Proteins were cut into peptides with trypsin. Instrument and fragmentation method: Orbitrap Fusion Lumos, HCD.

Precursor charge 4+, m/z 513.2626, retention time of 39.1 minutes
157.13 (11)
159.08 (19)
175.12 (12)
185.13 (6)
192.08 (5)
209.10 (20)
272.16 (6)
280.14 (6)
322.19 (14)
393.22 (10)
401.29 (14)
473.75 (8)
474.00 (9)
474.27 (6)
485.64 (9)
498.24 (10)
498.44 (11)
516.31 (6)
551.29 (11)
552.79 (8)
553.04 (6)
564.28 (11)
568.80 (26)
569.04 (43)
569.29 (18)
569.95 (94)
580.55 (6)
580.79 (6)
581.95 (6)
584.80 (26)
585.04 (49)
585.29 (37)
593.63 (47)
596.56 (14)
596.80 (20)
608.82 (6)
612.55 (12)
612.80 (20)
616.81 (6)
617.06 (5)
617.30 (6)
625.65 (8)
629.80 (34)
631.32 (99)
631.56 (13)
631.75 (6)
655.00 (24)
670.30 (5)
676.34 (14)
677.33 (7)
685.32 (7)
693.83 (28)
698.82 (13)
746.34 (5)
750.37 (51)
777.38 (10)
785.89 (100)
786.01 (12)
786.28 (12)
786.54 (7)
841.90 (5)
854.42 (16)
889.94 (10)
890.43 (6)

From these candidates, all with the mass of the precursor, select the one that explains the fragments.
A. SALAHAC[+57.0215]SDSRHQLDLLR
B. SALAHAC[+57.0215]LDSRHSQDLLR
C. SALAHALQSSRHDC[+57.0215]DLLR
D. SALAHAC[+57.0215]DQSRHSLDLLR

Answer: C, SALAHALQSSRHDC[+57.0215]DLLR. Per candidate, the matched b and y ions number 14 for A, 14 for B, 17 for C and 14 for D.

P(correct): 0.99
Assigned peaks:
175.12,y1+
401.29,y3+
516.31,y4+
676.34,y5+
629.80,y10++
693.83,y11++
750.37,y12++
785.89,y13++
854.42,y14++
569.95,y14+++
889.94,y15++
593.63,y15+++
631.32,y16+++
473.75,y16++++
655.00,y17+++
159.08,b2+
272.16,b3+
551.29,b6+
685.32,y11-NH3++
777.38,y13-NH3++
552.79,b11-H2O++
157.13,internal-AL-CO
185.13,internal-AL
209.10,internal-AH
280.14,internal-AHA
322.19,internal-LAH
393.22,internal-ALAH
474.00,y16++++ 13C